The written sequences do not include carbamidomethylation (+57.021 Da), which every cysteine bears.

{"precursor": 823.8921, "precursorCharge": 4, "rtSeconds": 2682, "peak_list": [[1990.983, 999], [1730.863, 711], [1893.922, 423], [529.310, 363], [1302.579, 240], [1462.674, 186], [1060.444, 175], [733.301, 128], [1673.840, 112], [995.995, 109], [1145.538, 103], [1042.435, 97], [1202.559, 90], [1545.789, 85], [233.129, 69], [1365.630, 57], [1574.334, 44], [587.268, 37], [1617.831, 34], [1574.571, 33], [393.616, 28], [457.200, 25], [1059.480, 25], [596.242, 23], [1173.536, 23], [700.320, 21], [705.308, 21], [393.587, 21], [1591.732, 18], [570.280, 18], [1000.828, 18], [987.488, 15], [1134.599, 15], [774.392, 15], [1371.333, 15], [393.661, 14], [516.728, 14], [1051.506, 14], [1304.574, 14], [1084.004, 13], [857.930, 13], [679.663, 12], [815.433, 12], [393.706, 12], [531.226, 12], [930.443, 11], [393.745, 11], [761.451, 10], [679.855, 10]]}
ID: NETHNHPTEIEPYGGASTCIGGGIRDPLSGR [good]
PTMs: only the fixed ones
Chemical formula: C137H214N44O49S
Monoisotopic mass: 3291.5327 Da
Precursor mass error: +2.0 ppm
Explained intensity: 82%
Cleavages seen: 10 of 30
Neutral mass: 3291.539 Da
Residues whose order the peaks leave open: N1-N5, P7-E9, G15-A16, S17-D26, P27-R31
Peak identities:
ion	m/z
b(8)-H2O²⁺	457.200
y(5)	529.310
internal PTEIE	570.280
b(10)²⁺	587.268
b(5)	596.242
b(12)²⁺	700.320
a(6)	705.308
b(6)	733.301
y(20)-NH3²⁺	987.488
y(20)²⁺	995.995
b(9)-H2O	1042.435
y(21)-H2O²⁺	1051.506
b(9)	1060.444
a(10)	1145.538
b(10)	1173.536
b(11)	1302.579
y(15)	1545.789
y(17)	1673.840
y(18)	1730.863
y(19)	1893.922
y(20)	1990.983

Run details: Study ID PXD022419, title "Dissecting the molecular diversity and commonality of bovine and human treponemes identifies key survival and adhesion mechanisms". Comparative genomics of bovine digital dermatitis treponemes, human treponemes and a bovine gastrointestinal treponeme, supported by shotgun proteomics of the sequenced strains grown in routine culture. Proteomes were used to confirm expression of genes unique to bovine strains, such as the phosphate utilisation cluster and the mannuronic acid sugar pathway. Sample conditions: organism: Treponema phagedenis; material: cell pellet. Proteolysis: trypsin. Acquisition instrument: Q Exactive.